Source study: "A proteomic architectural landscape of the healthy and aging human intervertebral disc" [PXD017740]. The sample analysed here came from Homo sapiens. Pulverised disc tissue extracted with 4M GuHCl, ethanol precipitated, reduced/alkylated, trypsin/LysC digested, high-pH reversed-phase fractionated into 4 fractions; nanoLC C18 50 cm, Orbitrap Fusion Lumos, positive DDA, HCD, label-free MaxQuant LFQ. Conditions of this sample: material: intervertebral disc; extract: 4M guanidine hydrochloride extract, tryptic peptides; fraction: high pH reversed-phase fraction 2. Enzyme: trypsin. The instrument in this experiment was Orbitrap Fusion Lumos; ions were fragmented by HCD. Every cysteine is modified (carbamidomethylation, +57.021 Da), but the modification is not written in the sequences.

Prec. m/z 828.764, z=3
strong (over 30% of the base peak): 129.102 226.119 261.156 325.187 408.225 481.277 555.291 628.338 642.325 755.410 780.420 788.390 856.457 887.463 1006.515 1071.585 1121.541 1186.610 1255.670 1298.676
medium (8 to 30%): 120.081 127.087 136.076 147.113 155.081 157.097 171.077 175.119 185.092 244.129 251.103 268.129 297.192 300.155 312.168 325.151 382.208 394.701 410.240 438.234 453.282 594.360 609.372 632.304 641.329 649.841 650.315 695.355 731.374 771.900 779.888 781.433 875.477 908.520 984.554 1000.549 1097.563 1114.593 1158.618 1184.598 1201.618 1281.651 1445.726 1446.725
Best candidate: DYKPQVGVIADPSSK(carb)TLSFFNK (confidence 90%)
Modifications: carbamylation on K15
Intensity explained: 67%
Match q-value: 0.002
Order taken from the database: D1-Q5, S14-K15
Fragment ions: 147.11 [y1] | 261.16 [y2] | 408.23 [y3] | 555.29 [y4] | 642.33 [y5] | 755.41 [y6] | 856.46 [y7] | 1114.59 [y9] | 1201.62 [y10] | 1298.68 [y11] | 649.84 [y11^2] | 632.30 [b5] | 731.37 [b6] | 788.39 [b7] | 394.70 [b7^2] | 887.46 [b8] | 1000.55 [b9] | 1071.59 [b10] | 1186.61 [b11] | 129.10 [y1-H2O] | 244.13 [y2-NH3] | 1097.56 [y9-NH3] | 1184.60 [y10-NH3] | 1281.65 [y11-NH3] | 641.33 [y11-NH3^2] | 251.10 [a2] | 1158.62 [a11] | 157.10 [internal VG] | 185.09 [internal PS] | 226.12 [internal PQ] | 300.16 [internal IAD] | 325.19 [internal PQV] | 382.21 [internal PQVG] | 453.28 [internal KPQV] | 481.28 [internal PQVGV] | 594.36 [internal PQVGVI] | 120.08 [imm(F)] | 136.08 [imm(Y)]